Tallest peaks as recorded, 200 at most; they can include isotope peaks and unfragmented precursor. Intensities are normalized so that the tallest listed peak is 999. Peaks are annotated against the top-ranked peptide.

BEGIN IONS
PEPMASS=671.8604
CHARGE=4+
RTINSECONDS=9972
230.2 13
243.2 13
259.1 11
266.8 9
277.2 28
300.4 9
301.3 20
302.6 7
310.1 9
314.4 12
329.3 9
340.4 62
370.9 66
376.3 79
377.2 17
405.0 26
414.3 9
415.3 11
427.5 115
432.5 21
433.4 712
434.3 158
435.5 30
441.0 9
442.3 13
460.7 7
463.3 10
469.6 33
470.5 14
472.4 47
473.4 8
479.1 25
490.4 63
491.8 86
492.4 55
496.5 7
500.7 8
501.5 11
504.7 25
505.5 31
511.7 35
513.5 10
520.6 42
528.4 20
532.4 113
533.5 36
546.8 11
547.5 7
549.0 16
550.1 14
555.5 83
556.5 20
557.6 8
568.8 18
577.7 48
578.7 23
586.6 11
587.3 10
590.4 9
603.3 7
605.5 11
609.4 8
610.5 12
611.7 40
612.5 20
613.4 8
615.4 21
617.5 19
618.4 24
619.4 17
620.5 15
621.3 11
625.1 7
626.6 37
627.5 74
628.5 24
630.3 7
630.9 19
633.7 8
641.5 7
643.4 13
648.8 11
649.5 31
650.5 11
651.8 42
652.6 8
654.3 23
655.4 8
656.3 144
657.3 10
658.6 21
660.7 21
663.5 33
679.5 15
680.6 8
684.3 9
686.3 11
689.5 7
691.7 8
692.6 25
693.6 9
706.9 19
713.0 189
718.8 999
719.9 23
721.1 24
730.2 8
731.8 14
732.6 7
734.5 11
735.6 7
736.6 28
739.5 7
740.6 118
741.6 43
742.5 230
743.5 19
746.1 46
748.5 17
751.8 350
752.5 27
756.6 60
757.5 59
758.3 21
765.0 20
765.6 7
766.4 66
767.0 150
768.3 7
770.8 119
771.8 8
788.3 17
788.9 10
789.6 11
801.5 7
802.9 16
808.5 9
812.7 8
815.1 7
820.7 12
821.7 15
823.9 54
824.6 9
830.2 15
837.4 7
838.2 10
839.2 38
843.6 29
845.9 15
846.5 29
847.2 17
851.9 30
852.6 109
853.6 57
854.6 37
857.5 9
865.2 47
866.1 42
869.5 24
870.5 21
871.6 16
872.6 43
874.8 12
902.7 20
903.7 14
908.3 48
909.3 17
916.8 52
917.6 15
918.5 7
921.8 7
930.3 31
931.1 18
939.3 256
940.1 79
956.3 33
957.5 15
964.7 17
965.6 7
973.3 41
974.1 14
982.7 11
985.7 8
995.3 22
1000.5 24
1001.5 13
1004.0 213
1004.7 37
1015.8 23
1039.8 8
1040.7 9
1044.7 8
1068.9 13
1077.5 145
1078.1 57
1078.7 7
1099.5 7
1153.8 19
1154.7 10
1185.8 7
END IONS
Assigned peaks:
376.3	y1 +K[+229.1629]
433.4	y2 +G
532.4	y3 +V
301.3	b1 +[+229.1629]-A
627.5	b4 +INV
740.6	b5 +L
427.5	b6²⁺ +L
939.3	b15²⁺
1004.0	b16²⁺ +E
1077.5	b17²⁺ +M[+15.9949]
751.8	y18-H2O³⁺ or b18³⁺
377.2	y1 iso1
434.3	y2 iso1
533.5	y3 iso1
628.5	b4 iso1
741.6	b5 iso1
Match: [+229.1629]-AINVLLEGNPDTHSWEM[+15.9949]VGK[+229.1629]
Assignment confidence: high
Could also be: nothing close
PTMs: a TMT 6/10/11-plex tag on the N-terminus, oxidation on M17 and a TMT 6/10/11-plex tag on K20
Monoisotopic mass: 2683.4045 Da
Explained intensity: 30%
Backbone bonds with an ion: 9 of 19
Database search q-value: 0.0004
Source protein: Ubiquitin-associated protein 2-like (UBAP2L, Q14157)
Location: 82-101
Measured neutral mass: 2683.412 Da

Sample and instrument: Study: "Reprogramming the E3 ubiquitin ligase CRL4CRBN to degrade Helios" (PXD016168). The sample was obtained from Homo sapiens. Conditions of this sample: run type: fraction series; strain: Jurkat; material: cells; health: T-cell acute lymphoblastic leukemia cell line; time: 4 hours; tmt channels: vehicle (DMSO) x3, ALV1 1 µM, ALV2 1 µM; fraction: 19. Protease used: trypsin. Spectra from Orbitrap Fusion Lumos, fragmentation method CID. MS2 resolution: low (0.5 m/z tolerance).